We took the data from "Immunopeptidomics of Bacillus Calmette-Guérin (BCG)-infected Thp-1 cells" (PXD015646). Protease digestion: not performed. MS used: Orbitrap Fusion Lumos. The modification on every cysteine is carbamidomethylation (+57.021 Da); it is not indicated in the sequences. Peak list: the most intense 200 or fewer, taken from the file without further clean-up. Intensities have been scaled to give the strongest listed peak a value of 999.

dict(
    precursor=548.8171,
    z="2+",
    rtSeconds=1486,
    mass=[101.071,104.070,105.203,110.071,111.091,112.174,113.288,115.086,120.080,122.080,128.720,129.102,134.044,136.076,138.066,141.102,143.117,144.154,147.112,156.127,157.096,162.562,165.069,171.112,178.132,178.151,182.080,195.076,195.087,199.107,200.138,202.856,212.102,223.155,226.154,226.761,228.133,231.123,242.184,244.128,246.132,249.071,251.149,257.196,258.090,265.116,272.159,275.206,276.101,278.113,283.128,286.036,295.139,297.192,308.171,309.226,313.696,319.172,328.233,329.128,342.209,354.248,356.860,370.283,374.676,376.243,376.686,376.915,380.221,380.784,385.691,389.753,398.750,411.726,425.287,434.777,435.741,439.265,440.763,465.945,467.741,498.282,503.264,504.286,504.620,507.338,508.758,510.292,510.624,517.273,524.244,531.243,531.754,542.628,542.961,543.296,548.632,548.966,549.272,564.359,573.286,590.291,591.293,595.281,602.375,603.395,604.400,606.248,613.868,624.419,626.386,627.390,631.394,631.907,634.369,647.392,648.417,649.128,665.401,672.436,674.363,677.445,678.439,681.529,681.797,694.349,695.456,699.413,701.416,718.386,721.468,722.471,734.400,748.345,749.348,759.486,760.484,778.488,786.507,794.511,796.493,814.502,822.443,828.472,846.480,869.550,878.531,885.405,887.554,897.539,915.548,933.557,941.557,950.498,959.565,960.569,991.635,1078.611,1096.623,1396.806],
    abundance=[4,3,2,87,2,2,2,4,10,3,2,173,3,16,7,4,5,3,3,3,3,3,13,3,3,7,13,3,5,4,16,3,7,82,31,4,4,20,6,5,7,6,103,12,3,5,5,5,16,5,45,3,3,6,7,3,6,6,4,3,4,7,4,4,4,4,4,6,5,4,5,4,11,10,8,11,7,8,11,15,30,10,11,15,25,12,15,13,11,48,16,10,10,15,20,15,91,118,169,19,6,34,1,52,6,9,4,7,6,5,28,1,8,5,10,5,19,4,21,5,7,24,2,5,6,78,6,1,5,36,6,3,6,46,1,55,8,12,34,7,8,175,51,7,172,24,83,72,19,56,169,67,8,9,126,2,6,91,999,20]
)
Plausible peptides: {"HLKKHGLTY": "confident"}
Elemental formula: C51H81N15O12 | Theoretical neutral mass: 1095.6189 Da | Intensity explained: 52% | Cleavages seen: 7 of 8 | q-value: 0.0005 | Measured neutral mass: 1095.620 Da | Stretches of unproven order: H5-G6
Assigned peaks: 110.07 immonium H | 136.08 immonium Y | 182.08 y1 | 223.16 a2 | 251.15 b2 | 265.12 y2-H2O | 272.16 int(GLT) | 283.13 y2 | 308.17 int(HGL) | 313.70 b5-H2O^2+ | 342.21 b6-H2O^2+ | 370.28 int(LKK) | 398.75 b7-H2O^2+ | 507.34 b4 | 590.29 y5 | 591.29 y5 M+1 | 626.39 b5-H2O | 627.39 b5-H2O M+1 | 701.42 b6 | 718.39 y6 | 786.51 a7 | 796.49 b7-H2O | 814.50 b7 | 828.47 y7-H2O | 846.48 y7 | 887.55 a8 | 897.54 b8-H2O | 915.55 b8 | 941.56 y8-H2O | 959.57 y8 | 960.57 y8 M+1 | 1096.62 precursor